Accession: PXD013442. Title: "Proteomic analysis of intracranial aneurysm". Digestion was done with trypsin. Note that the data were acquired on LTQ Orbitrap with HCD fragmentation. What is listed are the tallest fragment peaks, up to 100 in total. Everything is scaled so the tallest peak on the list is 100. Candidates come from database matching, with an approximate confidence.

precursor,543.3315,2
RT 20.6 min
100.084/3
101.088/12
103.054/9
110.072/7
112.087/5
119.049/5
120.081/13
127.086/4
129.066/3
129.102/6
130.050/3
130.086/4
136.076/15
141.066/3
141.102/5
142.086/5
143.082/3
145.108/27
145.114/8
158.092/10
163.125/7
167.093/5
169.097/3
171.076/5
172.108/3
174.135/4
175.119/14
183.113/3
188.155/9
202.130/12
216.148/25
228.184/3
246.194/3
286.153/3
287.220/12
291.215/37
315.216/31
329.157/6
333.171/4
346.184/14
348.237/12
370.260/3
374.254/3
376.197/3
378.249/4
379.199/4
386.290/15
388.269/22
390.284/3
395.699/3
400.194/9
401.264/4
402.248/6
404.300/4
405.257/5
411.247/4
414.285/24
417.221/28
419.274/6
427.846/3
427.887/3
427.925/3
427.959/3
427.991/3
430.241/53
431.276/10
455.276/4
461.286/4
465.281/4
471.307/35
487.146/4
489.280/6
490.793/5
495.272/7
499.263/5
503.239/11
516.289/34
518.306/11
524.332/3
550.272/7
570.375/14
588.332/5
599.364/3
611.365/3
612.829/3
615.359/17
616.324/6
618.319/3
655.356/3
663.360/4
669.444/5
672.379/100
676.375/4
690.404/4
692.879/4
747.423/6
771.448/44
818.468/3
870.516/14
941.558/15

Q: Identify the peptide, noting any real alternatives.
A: (itraq4)-AVVGVVAGGGR
Reliability: very high

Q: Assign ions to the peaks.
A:
672.379,y8
771.448,y9
471.307,b4
516.289,y6
315.216,b2
417.221,y5
145.108,intact tag
216.148,b1
414.285,b3
615.359,y7
386.290,a3
175.119,y1
346.184,y4
570.375,b5
870.516,y10
287.220,a2
158.092,y1-NH3
400.194,y5-NH3
188.155,a1
329.157,y4-NH3
669.444,b6
499.263,y6-NH3
112.087,immonium R-NH3
655.356,y8-NH3
129.066,int(AG)